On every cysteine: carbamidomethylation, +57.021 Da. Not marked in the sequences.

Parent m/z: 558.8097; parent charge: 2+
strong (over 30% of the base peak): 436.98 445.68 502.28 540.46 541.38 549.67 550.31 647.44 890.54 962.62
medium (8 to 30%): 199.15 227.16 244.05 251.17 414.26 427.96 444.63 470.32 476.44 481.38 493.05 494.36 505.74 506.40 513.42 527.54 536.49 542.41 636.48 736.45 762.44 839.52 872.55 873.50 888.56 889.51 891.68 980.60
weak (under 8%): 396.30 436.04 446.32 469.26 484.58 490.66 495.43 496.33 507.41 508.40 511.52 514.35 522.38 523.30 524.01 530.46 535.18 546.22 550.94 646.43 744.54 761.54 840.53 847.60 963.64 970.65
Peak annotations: 481.38 -> y4, 647.44 -> y5 +R[Label:13C(6)15N(4)], 762.44 -> y6 +D, 890.54 -> y7 +Q, 445.68 -> y7²⁺, 502.28 -> y8²⁺ +I, 227.16 -> b2 +LI, 470.32 -> b4 +QD, 636.48 -> b5 +R[Label:13C(6)15N(4)], 847.60 -> b7 +PN, 962.62 -> b8 +D, 744.54 -> y6-H2O, 872.55 -> y7-H2O, 436.98 -> y7-H2O²⁺, 199.15 -> a2, 549.67 -> precursor-H2O²⁺, 891.68 -> y7+i, 963.64 -> b8+i
Candidate: LIQDR[Label:13C(6)15N(4)]PNDK[Label:13C(6)15N(2)]
Probability: 0.99
Molecular formula: C34[13C]12H79N9[15N]6O16; Precursor error: -0.5 ppm; Backbone bonds with an ion: 7 of 8; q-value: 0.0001; Source protein: Quaternary amine transport ATP-binding protein (opuCA, A0A0H3KAE1); Position in protein: 241-249; Organism: Staphylococcus aureus; Order not fixed by the main ion series: P6-N7

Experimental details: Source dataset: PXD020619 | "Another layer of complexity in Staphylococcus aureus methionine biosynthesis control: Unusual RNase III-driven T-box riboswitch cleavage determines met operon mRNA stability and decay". Source species: Staphylococcus aureus subsp. aureus str. Newman. Cleavage enzyme: trypsin. The fragments were produced by CID. Expect fragment mass errors of up to 0.5 m/z.